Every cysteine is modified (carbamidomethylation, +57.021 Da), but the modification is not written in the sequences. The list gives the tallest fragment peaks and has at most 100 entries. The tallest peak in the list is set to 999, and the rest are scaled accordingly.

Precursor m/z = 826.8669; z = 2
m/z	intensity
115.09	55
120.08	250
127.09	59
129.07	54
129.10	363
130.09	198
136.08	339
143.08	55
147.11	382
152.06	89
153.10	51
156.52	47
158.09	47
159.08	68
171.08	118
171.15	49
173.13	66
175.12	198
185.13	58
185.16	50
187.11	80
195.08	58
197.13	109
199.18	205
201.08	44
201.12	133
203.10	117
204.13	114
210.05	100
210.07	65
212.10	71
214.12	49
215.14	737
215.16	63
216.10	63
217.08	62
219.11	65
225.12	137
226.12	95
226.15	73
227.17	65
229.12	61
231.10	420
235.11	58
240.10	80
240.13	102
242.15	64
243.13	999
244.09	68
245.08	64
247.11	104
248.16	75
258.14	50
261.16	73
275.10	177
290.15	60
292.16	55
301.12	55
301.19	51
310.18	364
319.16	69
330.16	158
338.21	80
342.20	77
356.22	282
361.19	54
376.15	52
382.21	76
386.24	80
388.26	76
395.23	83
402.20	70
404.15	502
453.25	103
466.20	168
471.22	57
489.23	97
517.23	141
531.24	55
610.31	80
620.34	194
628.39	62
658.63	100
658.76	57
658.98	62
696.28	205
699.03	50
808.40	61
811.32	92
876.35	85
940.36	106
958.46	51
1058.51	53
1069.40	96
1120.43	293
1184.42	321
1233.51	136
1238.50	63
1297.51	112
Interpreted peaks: y(1) (147.11) | y(2) (204.13) | y(3) (319.16) | y(4) (466.20) | y(6) (696.28) | y(7) (811.32) | y(8) (940.36) | y(9) (1069.40) | y(10) (1184.42) | y(11) (1297.51) | b(2) (243.13) | b(3) (356.22) | y(1)-H2O (129.10) | y(1)-NH3 (130.09) | y(2)-NH3 (187.11) | y(4)-CH4SO (402.20) | y(5)-CH4SO (531.24) | y(10)-CH4SO (1120.43) | y(11)-CH4SO (1233.51) | b(2)-H2O (225.12) | b(3)-H2O (338.21) | a(2) (215.14) | internal LID (342.20)
Suggested sequence: ELLIDEEDTEM(+15.99)DGK, 0.99
Mass error: +3.5 ppm
Matched intensity: 41%
Bonds covered: 11 of 13

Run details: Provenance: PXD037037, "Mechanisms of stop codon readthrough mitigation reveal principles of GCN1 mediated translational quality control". The study's record names Caenorhabditis elegans and Homo sapiens. Peptides were produced with trypsin as the protease. Recorded with HCD fragmentation (instrument: Q Exactive HF).